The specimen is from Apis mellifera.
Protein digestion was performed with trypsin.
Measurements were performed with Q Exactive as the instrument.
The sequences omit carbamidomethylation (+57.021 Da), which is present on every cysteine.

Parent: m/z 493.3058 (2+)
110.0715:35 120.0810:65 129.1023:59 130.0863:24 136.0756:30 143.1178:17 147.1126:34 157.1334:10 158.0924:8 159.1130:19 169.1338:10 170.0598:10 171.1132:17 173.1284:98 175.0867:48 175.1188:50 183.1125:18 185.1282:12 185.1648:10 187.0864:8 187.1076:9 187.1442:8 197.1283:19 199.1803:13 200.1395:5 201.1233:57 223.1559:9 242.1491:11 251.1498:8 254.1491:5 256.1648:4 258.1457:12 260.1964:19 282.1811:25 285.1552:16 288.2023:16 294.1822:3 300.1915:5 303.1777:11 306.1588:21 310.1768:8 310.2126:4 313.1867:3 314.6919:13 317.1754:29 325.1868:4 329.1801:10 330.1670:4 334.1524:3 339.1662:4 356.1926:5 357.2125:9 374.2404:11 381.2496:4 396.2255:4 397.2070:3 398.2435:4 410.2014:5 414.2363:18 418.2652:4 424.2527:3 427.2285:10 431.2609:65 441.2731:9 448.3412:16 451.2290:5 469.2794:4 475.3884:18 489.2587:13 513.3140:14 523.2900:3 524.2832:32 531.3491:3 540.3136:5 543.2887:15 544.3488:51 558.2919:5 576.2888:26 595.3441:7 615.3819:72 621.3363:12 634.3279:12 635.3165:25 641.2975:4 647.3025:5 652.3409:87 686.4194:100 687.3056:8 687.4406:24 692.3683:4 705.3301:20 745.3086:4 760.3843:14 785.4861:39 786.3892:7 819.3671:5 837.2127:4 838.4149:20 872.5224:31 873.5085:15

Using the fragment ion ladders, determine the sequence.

The precursor ion (m/z 493.3058, charge 2+) has a neutral mass of 984.597 Da.

y ladder from the C-terminus, baseline water + proton = 19.018:
y1 147.1126: +128.0948 = K
y2 260.1964: +113.0838 = L/I
y3 374.2404: +114.0440 = N
y4 431.2609: +57.0205 = G
y5 544.3488: +113.0879 = L/I
y6 615.3819: +71.0331 = A
y7 686.4194: +71.0375 = A
y8 785.4861: +99.0667 = V
y9 872.5224: +87.0363 = S
From the end of the y ladder to the whole peptide (MH+): 113.08 = L/I

b series read N-terminus first; origin at a proton (1.007):
b2 201.1233: +200.1160 = a mass that would fit L/I + S, or T + V
b3 300.1915: +99.0682 = V

The peptide comes out as LSVAAIGNLK, calculated mass 984.597 Da. Note that the steps do not separate L from I.

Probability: 0.99
Peak identities:
129.1023	y1-18
130.0863	y1-17
147.1126	y1
173.1284	a2
183.1125	b2-18
201.1233	b2
242.1491	internal-VAA
256.1648	internal-AAI
258.1457	internal-SVA
260.1964	y2
282.1811	b3-18
285.1552	internal-IGN
300.1915	b3
313.1867	internal-AAIG
329.1801	internal-SVAA
356.1926	internal-AIGN
357.2125	y3-17
374.2404	y3
414.2363	y4-17
424.2527	b5-18
431.2609	y4
544.3488	y5
615.3819	y6
686.4194	y7
785.4861	y8
872.5224	y9